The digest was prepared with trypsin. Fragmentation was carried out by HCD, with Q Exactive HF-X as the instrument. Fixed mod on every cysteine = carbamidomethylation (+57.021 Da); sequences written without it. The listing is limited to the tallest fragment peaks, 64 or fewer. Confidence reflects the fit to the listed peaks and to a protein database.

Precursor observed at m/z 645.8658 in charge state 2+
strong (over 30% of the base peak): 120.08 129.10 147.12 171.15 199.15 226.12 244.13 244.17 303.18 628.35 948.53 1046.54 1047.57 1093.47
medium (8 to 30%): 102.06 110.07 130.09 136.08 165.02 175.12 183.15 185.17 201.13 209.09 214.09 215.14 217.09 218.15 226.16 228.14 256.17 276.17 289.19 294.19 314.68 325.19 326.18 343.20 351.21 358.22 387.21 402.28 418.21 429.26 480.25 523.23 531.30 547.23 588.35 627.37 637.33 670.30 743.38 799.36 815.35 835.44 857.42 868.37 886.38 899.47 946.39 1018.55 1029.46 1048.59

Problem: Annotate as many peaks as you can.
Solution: y1 (147.12), y2 (294.19), y3 (351.21), y4 (480.25), y7 (835.44), y8 (948.53), y10++ (588.35), b2 (244.13), b3 (343.20), y1-H2O (129.10), y1-NH3 (130.09), b2-H2O (226.12), b3-H2O (325.19), b3-NH3 (326.18), immonium E (102.06), immonium F (120.08)

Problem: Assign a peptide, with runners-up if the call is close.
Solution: {"DKVLNQIEGFK": "very strong"}

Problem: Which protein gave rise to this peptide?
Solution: AcrB/AcrD/AcrF family protein (CNY62_07945, A0A1D2LEQ3, Brochothrix thermosphacta), residues 642 to 652 (other genes whose proteins hold it: 1).

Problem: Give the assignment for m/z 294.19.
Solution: For m/z 294.19, the assignment is y2: the last 2 residues (FK), charge 1+.

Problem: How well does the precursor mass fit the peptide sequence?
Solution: Against the calculated m/z of 645.8563, the error is +14.8 ppm.